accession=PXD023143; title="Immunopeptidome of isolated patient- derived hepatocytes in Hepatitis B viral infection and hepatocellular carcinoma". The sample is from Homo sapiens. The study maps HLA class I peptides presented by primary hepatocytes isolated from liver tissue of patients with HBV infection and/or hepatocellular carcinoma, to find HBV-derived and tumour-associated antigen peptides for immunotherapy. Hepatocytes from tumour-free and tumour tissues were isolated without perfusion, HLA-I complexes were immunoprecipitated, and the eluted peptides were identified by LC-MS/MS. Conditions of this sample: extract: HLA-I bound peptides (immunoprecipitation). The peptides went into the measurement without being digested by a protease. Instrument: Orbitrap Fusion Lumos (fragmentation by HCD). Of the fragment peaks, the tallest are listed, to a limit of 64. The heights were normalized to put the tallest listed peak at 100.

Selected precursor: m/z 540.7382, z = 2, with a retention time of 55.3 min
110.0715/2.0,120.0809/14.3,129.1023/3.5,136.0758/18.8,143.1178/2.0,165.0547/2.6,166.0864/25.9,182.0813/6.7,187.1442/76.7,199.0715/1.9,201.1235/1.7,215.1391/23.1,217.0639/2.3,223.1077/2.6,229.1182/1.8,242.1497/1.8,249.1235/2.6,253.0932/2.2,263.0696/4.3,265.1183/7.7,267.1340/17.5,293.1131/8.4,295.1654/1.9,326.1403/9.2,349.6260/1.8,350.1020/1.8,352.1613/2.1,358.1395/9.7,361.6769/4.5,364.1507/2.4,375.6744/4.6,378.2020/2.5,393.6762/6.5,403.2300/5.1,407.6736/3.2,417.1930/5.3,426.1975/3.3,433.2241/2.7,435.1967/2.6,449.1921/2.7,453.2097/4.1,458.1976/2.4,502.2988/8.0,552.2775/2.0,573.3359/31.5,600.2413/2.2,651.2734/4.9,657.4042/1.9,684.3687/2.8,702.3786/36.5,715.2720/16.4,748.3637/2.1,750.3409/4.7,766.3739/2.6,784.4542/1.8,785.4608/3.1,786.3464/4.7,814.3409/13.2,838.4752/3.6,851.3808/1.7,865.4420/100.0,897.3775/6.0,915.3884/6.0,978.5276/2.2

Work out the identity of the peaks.
166.0864 is y1 | 267.1340 is y2 | 263.0696 is b2 | 350.1020 is b3 | 600.2413 is b5 | 715.2720 is b6 | 358.1395 is b6^2 | 814.3409 is b7 | 407.6736 is b7^2 | 915.3884 is b8 | 458.1976 is b8^2 | 249.1235 is y2-H2O | 199.0715 is b2-CH4SO | 651.2734 is b6-CH4SO | 750.3409 is b7-CH4SO | 897.3775 is b8-H2O | 449.1921 is b8-H2O^2 | 786.3464 is a7 | 352.1613 is int HDV | 453.2097 is int DSIH | 110.0715 is imm. H | 120.0809 is imm. F

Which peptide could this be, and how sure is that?
M(ox)DSIHDVTF (confidence 0.99)

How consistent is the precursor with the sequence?
The m/z calculates to 540.7370, so the error is +2.3 ppm.

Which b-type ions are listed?
b2, b3, b5, b6, b7 and b8.

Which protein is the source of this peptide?
Inhibitor of Bruton tyrosine kinase (IBTK, Q9P2D0), residues 560 to 568.

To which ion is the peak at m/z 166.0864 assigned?
The ion y1 gives the peak at m/z 166.0864; it corresponds to the last residue (F), charge 1+.